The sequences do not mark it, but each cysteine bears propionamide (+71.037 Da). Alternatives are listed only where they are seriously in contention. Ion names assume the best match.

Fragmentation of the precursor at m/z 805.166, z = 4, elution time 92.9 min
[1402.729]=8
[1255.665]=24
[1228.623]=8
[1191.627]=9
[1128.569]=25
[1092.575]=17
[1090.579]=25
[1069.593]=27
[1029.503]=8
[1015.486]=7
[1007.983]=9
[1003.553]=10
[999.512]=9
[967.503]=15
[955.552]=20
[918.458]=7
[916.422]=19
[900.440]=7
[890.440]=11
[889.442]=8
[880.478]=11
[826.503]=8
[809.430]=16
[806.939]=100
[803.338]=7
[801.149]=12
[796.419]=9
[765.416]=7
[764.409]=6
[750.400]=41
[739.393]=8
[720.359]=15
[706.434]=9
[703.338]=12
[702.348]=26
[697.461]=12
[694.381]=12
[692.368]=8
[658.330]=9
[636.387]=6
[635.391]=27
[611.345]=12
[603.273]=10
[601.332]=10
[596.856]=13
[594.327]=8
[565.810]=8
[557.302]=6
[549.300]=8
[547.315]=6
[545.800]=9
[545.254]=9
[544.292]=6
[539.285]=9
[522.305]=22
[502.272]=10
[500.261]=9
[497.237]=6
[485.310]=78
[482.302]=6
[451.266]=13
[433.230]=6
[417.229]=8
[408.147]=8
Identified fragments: b8^2+ 433.230 | y3 451.266 | y4 522.305 | b11-H2O^2+ 594.327 | y5 635.391 | b7 764.409 | y6 809.430 | y7 880.478 | y8 967.503
Ranking:
1. NSKPVHTTILNPHIHLM[Oxidation]GDESACIAYIR: 90%
Calculated monoisotopic mass: 3216.6172 Da; Explained intensity: 13%; Bonds covered: 8 of 27; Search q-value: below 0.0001; Source protein: Calcium/calmodulin-dependent protein kinase type II subunit alpha (CAMK2A, Q9UQM7); Observed mass: 3216.635 Da; Residues the ladder does not order: N1-T7, I9-E20, Y26-R28

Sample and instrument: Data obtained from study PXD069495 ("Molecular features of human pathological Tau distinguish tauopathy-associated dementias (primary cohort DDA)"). Species of origin: Homo sapiens. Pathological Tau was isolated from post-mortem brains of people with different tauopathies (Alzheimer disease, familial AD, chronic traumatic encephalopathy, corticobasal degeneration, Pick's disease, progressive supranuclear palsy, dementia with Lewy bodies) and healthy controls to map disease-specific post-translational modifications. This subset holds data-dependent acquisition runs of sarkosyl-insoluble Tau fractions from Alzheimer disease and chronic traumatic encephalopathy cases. The sample: material: cerebral cortex; clinical group: Alzheimer disease; extract: sarkosyl-insoluble fraction. The digestion used trypsin. Spectrometer: timsTOF Pro.